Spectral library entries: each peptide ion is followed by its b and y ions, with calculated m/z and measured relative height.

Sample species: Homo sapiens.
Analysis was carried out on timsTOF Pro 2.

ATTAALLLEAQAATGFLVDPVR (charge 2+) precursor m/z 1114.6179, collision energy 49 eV
345.177 | 269 b4
371.240 | 541 y3
416.214 | 321 b5
486.267 | 477 y4
529.298 | 999 b6
585.336 | 694 y5
642.382 | 684 b7
698.420 | 293 y6
755.466 | 131 b8
845.488 | 434 y7
884.509 | 440 b9
902.509 | 702 y8
955.546 | 739 b10
1003.557 | 360 y9
1074.594 | 492 y10
1083.604 | 382 b11
1145.631 | 318 y11
1154.642 | 275 b12
1225.679 | 95 b13
1273.690 | 147 y12
1326.726 | 254 b14
1344.727 | 458 y13
1473.770 | 195 y14
1586.854 | 70 y15
1699.938 | 186 y16

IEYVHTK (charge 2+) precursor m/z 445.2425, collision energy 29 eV
243.134 | 954 b2
248.160 | 927 y2
385.219 | 783 y3
484.288 | 648 y4
642.325 | 999 b5
647.351 | 585 y5
776.394 | 432 y6

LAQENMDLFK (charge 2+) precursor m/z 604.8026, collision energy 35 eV
294.181 | 589 y2
313.187 | 271 b3
407.265 | 439 y3
442.230 | 335 b4
522.292 | 981 y4
653.333 | 243 y5
767.376 | 358 y6
802.340 | 306 b7
896.418 | 999 y7
1024.477 | 618 y8
1095.514 | 266 y9

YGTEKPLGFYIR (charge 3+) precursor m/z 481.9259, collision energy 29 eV
221.092 | 59 b2
288.203 | 97 y2
290.142 | 129 b5^2
433.250 | 136 y7^2
451.182 | 68 b4
451.266 | 237 y3
497.298 | 104 y8^2
561.819 | 102 y9^2
579.277 | 60 b5
598.335 | 190 y4
612.343 | 147 y10^2
640.854 | 206 y11^2
655.356 | 586 y5
676.330 | 59 b6
768.440 | 233 y6
789.414 | 31 b7
846.436 | 43 b8
865.493 | 999 y7
993.504 | 62 b9
993.588 | 55 y8
1122.631 | 53 y9

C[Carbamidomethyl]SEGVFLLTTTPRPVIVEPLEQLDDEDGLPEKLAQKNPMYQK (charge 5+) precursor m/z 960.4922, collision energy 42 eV
377.113 | 338 b3
434.134 | 558 b4
533.202 | 482 b5
666.328 | 289 y5
674.874 | 717 y11^2
680.271 | 510 b6
780.371 | 751 y6
787.922 | 661 y13^2
793.355 | 158 b7
872.974 | 785 y15^2
906.439 | 944 b8
930.488 | 469 y16^2
936.008 | 779 b17^2
995.009 | 847 y17^2
1000.530 | 827 b18^2
1007.487 | 434 b9
1052.523 | 723 y18^2
1105.598 | 262 b20^2
1107.562 | 269 y9
1110.036 | 420 y19^2
1166.578 | 475 y20^2
1170.119 | 489 b21^2
1230.607 | 558 y21^2
1295.129 | 544 y22^2
1351.671 | 62 y23^2
1400.197 | 999 y24^2